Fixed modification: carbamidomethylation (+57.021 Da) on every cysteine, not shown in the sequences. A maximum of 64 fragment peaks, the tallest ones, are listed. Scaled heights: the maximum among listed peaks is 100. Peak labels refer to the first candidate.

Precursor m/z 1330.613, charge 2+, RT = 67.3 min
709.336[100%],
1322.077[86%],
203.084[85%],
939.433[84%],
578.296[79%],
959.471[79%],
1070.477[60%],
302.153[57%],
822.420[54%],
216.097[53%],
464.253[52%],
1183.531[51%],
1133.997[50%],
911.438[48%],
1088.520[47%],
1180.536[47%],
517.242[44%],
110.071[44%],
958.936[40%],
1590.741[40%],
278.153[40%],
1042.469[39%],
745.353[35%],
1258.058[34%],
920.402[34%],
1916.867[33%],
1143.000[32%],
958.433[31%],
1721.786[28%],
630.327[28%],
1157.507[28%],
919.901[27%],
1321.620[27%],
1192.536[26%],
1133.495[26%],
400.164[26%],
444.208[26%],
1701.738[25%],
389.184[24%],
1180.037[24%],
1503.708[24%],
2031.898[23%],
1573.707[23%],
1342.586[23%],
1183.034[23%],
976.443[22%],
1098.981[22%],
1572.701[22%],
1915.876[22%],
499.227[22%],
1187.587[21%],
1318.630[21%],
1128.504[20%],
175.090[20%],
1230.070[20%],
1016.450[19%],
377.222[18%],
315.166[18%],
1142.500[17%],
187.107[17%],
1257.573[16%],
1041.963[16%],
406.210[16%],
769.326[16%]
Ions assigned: 110.07 -> imm(H); 175.09 -> a2; 187.11 -> internal VS; 203.08 -> b2; 216.10 -> internal SQ; 278.15 -> y2; 302.15 -> b3; 315.17 -> internal VSQ; 377.22 -> y3; 389.18 -> b4; 444.21 -> internal SQID; 464.25 -> y4; 499.23 -> b5-H2O; 517.24 -> b5; 578.30 -> y5; 630.33 -> b6; 709.34 -> y6; 745.35 -> b7; 822.42 -> y7; 911.44 -> a9; 919.90 -> b17++; 920.40 -> b17++ 13C; 939.43 -> b9; 958.43 -> y17++; 958.94 -> y17++ 13C; 959.47 -> y8; 976.44 -> b18++; 1041.96 -> b19++; 1042.47 -> b19++ 13C; 1070.48 -> b10; 1088.52 -> y9; 1098.98 -> b20++; 1133.50 -> b21-H2O++; 1134.00 -> b21-NH3++; 1142.50 -> b21++; 1143.00 -> b21++ 13C; 1157.51 -> b11; 1180.04 -> y21++; 1180.54 -> y21++ 13C; 1183.03 -> b22-H2O++; 1183.53 -> b22-NH3++; 1187.59 -> y10; 1318.63 -> y11; 1342.59 -> b13; 1503.71 -> y13; 1572.70 -> b15; 1573.71 -> y14-NH3; 1590.74 -> y14; 1701.74 -> b16; 1721.79 -> y15; 1915.88 -> y17; 1916.87 -> y17 13C
Best candidate: MAVSQIDGHMSGQMVEHLMNSVMK
Estimated confidence: confident, 99%
Not ruled out: -
Cleavages seen: 19 of 23 | Neutral mass: 2659.211 Da

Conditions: The sample comes from Homo sapiens. Proteins were subjected to digestion with trypsin. Ion dissociation was performed by HCD.